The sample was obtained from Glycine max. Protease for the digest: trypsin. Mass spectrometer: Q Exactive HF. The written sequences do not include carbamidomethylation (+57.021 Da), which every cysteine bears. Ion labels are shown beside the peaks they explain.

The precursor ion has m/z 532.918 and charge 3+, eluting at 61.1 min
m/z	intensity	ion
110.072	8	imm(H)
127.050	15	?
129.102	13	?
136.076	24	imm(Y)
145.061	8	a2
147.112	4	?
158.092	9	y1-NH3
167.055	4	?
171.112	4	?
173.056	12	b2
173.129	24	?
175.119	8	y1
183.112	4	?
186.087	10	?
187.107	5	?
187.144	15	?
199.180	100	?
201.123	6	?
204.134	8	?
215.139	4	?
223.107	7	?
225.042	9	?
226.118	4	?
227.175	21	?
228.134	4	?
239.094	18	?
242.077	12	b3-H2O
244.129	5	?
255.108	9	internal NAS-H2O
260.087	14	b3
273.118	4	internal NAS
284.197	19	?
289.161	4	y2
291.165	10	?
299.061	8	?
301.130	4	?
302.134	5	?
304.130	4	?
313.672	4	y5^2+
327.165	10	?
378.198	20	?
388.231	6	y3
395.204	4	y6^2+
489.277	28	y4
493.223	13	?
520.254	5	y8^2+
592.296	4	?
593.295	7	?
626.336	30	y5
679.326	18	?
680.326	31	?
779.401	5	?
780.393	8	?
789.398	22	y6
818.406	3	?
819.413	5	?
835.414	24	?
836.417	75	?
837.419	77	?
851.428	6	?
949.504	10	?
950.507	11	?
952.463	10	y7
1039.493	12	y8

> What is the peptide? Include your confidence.
GDSLNASYYHTVNR - 99%

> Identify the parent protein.
Uncharacterized protein (LOC100170756, I1N628), residues 179 to 192.